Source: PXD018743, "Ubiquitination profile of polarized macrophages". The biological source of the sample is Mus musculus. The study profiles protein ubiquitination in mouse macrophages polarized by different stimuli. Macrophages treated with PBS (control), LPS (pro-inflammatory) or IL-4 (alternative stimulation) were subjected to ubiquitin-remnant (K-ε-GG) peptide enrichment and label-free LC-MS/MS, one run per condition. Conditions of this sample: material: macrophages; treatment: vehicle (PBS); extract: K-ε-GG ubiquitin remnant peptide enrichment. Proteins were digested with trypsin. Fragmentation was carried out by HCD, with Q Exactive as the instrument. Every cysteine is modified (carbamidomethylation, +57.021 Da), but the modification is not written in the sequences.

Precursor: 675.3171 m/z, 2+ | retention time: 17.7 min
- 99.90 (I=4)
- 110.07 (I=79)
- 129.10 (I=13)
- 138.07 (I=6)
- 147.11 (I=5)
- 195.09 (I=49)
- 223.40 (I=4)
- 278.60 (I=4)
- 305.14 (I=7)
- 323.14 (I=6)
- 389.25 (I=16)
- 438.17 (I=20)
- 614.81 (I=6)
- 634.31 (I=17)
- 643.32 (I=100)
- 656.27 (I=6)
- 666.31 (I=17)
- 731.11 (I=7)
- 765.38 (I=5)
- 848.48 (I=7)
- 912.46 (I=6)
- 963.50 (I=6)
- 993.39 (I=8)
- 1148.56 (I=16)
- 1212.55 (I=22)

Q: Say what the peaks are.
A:
147.11 → y1 +K
389.25 → y2 +K(+114.04)
765.38 → y6
912.46 → y7 +F
1212.55 → y10 +GQD
195.09 → b2 +HG
323.14 → b3 +Q
438.17 → b4 +D
656.27 → b6 +FA
129.10 → y1-18
1148.56 → y10-64
305.14 → b3-18
643.32 → precursor-64^2
666.31 → precursor-18^2
110.07 → Imm-H

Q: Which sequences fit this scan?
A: HGQDFAGTM(+15.99)K(+114.04)K [0.99]